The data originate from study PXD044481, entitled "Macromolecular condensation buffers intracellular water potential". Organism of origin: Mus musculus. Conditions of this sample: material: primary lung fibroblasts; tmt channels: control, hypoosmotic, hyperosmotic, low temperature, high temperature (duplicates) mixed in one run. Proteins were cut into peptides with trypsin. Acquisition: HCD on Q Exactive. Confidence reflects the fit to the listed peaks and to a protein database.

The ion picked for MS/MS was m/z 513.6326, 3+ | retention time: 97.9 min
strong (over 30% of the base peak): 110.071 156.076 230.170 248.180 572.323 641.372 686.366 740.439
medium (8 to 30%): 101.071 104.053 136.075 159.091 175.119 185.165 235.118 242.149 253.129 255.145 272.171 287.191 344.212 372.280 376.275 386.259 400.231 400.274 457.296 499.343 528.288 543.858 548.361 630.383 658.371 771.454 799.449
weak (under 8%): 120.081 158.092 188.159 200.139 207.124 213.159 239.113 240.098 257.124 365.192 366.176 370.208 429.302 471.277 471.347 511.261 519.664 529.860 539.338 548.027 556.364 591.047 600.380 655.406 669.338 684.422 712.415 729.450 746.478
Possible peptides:
#1 (+229.16)-NLDNIVLQQPR	0.99
Mods: a TMT 6/10/11-plex tag on the N-terminus; Mass error: -1.3 ppm; Backbone bonds with an ion: 10 of 10; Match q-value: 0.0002; Protein's organism: Mus musculus; Precursor neutral mass: 1537.876 Da
Assignments:
686.366 → b4
230.170 → intact tag
641.372 → y5
572.323 → b3
740.439 → y6
528.288 → y4
344.212 → b1
255.145 → y2-NH3
799.449 → b5
272.171 → y2
457.296 → b2
175.119 → y1
101.071 → Q immonium
771.454 → a5
400.231 → y3
242.149 → internal LQ
185.165 → internal IV-CO
658.371 → a4
158.092 → y1-NH3
257.124 → internal QQ
669.338 → b4-NH3
511.261 → y4-NH3
429.302 → a2
213.159 → internal IV
370.208 → internal LQQ